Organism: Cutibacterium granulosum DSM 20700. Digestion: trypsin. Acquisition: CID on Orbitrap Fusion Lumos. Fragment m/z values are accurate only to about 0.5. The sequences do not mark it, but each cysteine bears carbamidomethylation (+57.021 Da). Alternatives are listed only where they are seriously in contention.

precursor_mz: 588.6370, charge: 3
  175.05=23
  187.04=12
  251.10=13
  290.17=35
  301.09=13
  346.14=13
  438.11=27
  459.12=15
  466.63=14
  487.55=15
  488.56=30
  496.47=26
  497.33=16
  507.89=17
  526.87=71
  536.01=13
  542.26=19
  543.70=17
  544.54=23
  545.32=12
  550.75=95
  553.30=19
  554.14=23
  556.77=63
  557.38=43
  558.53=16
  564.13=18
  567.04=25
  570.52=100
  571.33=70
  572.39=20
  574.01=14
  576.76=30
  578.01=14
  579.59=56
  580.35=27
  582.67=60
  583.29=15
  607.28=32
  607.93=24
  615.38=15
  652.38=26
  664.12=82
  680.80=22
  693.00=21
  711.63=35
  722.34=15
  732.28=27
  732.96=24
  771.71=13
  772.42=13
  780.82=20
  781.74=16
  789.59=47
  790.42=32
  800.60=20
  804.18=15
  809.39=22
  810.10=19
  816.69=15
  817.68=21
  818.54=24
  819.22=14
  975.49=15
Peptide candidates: {"DAGGHLTHGFRPNISGK": "99%"}
Error: +1.6 ppm
Intensity explained: 38%
Cleavages seen: 10 of 16
Source protein: Serine hydroxymethyltransferase (glyA, U1FBK2)
Residues: 173-189
Species: Cutibacterium granulosum
Peptide ends: one end was not made by the enzyme
Residues whose order the peaks leave open: H8-R11, P12-N13, I14-G16
Peaks accounted for: 550.75 (y16(3+)), 664.12 (y12(2+)), 526.87 (y15(3+)), 556.77 (y10(2+)), 582.67 (p-18(3+)), 789.59 (y15(2+)), 607.28 (y11(2+)), 488.56 (y9(2+) or b10-18(2+)), 438.11 (b5), 652.38 (b7), 809.39 (b16(2+)), 680.80 (b13(2+)), 800.60 (b16-18(2+)), 507.89 (y14(3+)), 615.38 (y6), 975.49 (y9 or b10-18), 301.09 (b4), 187.04 (b2)